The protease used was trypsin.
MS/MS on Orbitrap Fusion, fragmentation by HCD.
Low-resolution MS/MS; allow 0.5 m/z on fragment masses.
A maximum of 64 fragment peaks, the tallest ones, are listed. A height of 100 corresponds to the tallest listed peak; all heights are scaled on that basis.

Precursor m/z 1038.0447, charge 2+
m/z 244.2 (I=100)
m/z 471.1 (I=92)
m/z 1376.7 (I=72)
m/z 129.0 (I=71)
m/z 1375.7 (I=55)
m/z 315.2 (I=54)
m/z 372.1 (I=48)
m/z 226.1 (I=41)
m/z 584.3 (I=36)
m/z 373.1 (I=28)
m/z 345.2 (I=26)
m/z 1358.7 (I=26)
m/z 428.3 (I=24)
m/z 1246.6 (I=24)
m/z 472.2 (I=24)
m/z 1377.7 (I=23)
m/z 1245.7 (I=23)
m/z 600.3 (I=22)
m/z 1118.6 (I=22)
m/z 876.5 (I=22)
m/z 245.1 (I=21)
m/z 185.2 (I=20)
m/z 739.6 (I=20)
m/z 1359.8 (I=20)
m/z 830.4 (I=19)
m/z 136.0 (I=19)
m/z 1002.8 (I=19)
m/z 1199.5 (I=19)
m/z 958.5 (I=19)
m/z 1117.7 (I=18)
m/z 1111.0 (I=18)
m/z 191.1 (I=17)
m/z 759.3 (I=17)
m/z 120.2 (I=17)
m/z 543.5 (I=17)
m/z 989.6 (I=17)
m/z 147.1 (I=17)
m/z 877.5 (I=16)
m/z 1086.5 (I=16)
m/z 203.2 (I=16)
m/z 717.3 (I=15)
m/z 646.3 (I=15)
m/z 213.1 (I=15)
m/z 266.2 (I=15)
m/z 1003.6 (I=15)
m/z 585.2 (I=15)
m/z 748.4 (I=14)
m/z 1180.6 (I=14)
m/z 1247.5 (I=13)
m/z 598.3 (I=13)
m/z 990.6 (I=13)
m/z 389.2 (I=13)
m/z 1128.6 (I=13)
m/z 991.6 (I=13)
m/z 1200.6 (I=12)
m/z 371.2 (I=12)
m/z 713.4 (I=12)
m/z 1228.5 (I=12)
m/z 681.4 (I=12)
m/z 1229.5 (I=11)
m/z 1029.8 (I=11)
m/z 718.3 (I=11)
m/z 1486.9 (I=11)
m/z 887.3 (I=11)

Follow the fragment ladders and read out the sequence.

The precursor sits at m/z 1038.0447 with charge 2+, so the neutral mass is 2074.075 Da.

y ions in order from the C-terminus, measured from water plus a proton (19.018):
y1 147.1: +128.1 = K/Q
y2 244.2: +97.1 = P
y3 315.2: +71.0 = A
y4 428.3: +113.1 = L/I
y6 598.3: +170.0 = possibly A + V, or G + L/I (order not shown)
y7 713.4: +115.1 = D
y8 876.5: +163.1 = Y
y9 989.6: +113.1 = L/I
y10 1117.7: +128.1 = K/Q
y11 1245.7: +128.0 = K/Q
y12 1358.7: +113.0 = L/I
y13 1486.9: +128.2 = K/Q
What remains between the final y ion and the whole peptide (MH+)? 588.2 = unidentified residues

b series, read from the N-terminus, starting from a proton (1.007):
b(n) 226.1: +225.1 = possibly K/Q + P (order not shown)
b(n) 373.1: +147.0 = F
b(n) 717.3: +344.2 = unidentified residues
b(n) 830.4: +113.1 = L/I
b(n) 958.5: +128.1 = K/Q
b(n) 1086.5: +128.0 = K/Q
b(n) 1199.5: +113.0 = L/I

Between the cleavages of b 373.1 and y 1486.9, by the precursor mass: 216.1 = possibly C + L/I, or D + T, or E + S (order not shown)

Result: {225.1}F{216.1}(K/Q)L(K/Q)(K/Q)LYD{170.0}LAP(K/Q), incomplete where a mass is shown. L stands for leucine or isoleucine, which have the same mass.

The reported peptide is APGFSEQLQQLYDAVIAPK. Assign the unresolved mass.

- APG: calculated 225.111, observed 225.1
- SE: calculated 216.075, observed 216.1
- AV: calculated 170.106, observed 170.0
Whole peptide: calculated 2074.074 Da, measured 2074.075.

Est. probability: 99%
Annotated peaks:
120.2  imm. F
129.0  y1-H2O
136.0  imm. Y
147.1  y1
226.1  b3
244.2  y2
315.2  y3
345.2  a4
373.1  b4
428.3  y4
598.3  y6
713.4  y7
717.3  b7
830.4  b8
876.5  y8
958.5  b9
989.6  y9
990.6  y9 M+1
1002.8  y18++
1086.5  b10
1117.7  y10
1199.5  b11
1200.6  b11 M+1
1245.7  y11
1358.7  y12
1359.8  y12 M+1
1486.9  y13